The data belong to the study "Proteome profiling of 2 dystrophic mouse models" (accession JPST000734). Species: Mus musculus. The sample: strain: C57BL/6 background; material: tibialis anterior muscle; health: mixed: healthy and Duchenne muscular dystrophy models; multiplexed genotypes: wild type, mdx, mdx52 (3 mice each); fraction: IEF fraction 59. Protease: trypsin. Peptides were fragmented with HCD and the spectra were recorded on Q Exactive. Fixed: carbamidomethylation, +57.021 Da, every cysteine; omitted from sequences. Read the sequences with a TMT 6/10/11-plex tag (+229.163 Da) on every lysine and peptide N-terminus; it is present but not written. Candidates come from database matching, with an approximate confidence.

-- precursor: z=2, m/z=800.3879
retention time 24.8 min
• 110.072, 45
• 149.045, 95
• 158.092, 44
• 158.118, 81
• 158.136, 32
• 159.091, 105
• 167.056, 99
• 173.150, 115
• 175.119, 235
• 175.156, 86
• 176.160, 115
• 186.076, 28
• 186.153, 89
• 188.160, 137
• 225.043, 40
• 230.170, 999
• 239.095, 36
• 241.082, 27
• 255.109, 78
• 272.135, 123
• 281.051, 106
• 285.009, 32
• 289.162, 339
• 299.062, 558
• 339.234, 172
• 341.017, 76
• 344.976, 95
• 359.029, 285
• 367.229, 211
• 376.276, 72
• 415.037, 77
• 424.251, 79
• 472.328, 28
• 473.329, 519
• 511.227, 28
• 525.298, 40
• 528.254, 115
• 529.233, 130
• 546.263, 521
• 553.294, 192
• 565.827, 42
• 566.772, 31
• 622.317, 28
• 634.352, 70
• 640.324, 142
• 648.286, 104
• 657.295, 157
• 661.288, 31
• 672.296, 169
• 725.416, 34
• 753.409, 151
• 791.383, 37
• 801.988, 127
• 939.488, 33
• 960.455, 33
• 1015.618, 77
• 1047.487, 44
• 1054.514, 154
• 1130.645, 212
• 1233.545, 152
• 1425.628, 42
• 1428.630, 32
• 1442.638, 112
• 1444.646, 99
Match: HGESLWN(+0.98)QENR 99%
Modified residues: deamidation on N7; Elemental formula: C65[13C]4H103N20[15N]O23; Error: -1.7 ppm; Matched intensity: 50%; Bond coverage: 9 of 10; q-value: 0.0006; Organism: Mus musculus; Observed mass: 1598.761 Da
Assigned peaks: H immonium = 110.07; y1-17 = 158.09; W immonium = 159.09; y1 = 175.12; tag ion = 230.17; y2-17 = 272.14; y2 = 289.16; a1 = 339.23; b1 = 367.23; b2 = 424.25; a3 = 525.30; y4-18 = 528.25; y4-17 = 529.23; y4 = 546.26; b3 = 553.29; b4-18 = 622.32; b4 = 640.32; y5 = 661.29; a5 = 725.42; b5 = 753.41; prec-18^2 = 791.38; b6 = 939.49; y7 = 960.46; y8 = 1047.49; b7 = 1054.51; y10 = 1233.55